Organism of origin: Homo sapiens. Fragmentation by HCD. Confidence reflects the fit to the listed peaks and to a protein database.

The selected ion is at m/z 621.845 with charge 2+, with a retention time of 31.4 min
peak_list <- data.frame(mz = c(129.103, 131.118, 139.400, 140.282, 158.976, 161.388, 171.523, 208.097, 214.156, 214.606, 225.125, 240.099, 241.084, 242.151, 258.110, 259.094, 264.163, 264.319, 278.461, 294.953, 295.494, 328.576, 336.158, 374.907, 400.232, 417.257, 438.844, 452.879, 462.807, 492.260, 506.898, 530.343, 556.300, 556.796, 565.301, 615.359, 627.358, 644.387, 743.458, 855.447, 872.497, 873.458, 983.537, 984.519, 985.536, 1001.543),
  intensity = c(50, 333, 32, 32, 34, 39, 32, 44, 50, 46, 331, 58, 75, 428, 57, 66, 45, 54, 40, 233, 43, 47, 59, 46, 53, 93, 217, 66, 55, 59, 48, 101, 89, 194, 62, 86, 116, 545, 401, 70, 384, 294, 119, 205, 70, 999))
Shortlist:
#1 LQEEVNINRK	firm
Explained intensity: 68%
Precursor neutral mass: 1241.675 Da
Order taken from the database: N8-K10
Fragment assignments: 129.103 (y1-H2O) | 214.156 (a2) | 225.125 (b2-NH3) | 240.099 (internal QE-H2O) | 241.084 (internal EE-H2O) | 242.151 (b2) | 258.110 (internal QE) | 259.094 (internal EE) | 400.232 (y3-NH3) | 417.257 (y3) | 530.343 (y4) | 556.300 (y9-H2O++) | 556.796 (y9-NH3++) | 565.301 (y9++) | 627.358 (y5-NH3) | 644.387 (y5) | 743.458 (y6) | 872.497 (y7) | 983.537 (y8-H2O) | 984.519 (y8-NH3) | 1001.543 (y8)